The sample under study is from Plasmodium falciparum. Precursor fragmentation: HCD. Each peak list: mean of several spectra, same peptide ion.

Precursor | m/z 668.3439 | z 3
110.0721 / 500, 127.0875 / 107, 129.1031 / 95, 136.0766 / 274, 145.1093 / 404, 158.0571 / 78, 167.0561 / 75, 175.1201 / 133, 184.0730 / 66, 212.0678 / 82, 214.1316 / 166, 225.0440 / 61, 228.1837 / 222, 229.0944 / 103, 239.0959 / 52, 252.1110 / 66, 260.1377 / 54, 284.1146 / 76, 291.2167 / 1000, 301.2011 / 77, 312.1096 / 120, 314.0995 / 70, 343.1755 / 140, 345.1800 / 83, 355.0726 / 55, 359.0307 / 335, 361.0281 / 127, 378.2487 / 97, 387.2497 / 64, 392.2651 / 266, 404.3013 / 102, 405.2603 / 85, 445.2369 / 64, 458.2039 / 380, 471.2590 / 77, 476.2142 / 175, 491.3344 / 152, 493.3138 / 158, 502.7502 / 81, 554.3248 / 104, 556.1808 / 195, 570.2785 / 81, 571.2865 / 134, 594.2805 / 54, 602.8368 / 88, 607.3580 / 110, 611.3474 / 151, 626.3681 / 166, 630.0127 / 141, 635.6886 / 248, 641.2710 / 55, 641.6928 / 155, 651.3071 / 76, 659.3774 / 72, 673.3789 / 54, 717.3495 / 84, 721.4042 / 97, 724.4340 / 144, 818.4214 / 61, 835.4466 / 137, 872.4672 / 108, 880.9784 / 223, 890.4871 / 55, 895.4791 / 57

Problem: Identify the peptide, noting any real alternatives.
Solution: (+144.10)-S(+79.97)EDIINK(+144.10)NNNTTK(+144.10) 0.99

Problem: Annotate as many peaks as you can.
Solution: {"145.1093": "intact tag", "229.0944": "int. NN", "284.1146": "a1", "291.2167": "y1", "312.1096": "b1", "343.1755": "b2-H3PO4", "387.2497": "int. NK(+144.10)", "392.2651": "y2", "458.2039": "b3-H3PO4", "493.3138": "y3", "554.3248": "y7++", "556.1808": "b3", "571.2865": "b4-H3PO4", "602.8368": "y8-NH3++", "607.3580": "y4", "611.3474": "y8++", "635.6886": "precursor-H3PO4+++", "659.3774": "y9-NH3++", "721.4042": "y5", "724.4340": "y10++", "818.4214": "y6-NH3", "835.4466": "y6"}

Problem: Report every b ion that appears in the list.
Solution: b1 and b3.